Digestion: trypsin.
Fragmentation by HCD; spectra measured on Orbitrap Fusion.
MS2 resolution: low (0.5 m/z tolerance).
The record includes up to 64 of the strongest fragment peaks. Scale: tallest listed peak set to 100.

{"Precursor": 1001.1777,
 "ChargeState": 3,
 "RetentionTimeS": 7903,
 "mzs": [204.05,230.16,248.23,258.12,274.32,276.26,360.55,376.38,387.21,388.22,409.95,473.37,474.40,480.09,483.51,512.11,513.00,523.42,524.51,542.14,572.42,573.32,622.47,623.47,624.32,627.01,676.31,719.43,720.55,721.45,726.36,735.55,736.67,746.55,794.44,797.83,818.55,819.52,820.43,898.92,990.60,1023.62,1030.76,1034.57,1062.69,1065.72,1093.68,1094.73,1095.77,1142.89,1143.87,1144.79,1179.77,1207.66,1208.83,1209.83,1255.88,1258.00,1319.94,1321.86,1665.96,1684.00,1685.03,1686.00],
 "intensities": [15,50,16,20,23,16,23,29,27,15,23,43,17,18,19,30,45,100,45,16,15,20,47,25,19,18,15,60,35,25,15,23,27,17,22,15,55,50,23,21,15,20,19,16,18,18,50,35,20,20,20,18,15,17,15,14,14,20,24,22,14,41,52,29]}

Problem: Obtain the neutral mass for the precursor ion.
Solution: 3000.511 Da, which is the difference m/z − 1.00728 multiplied by 3.

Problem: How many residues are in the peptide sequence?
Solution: Residues: 23.

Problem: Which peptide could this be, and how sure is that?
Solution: {"[TMT6plex]-VADGM[Oxidation]VFGALLPC[Carbamidomethyl]EEC[Carbamidomethyl]SGQLVFK[TMT6plex]": "almost certain, 99%"}

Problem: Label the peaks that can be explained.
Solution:
| m/z | ion |
|---|---|
| 523.42 | y2 |
| 719.43 | b5 |
| 818.55 | b6 |
| 1093.68 | b9 |
| 622.47 | y3 |
| 524.51 | y2 13C |
| 720.55 | b5 13C |
| 1094.73 | b9 13C |
| 376.38 | y1 |
| 623.47 | y3 13C |
| 1319.94 | b11 |
| 409.95 | b6^2 |
| 735.55 | y4 |
| 898.92 | y13^2 |
| 483.51 | b7^2 |
| 990.60 | y15^2 |
| 572.42 | b4 |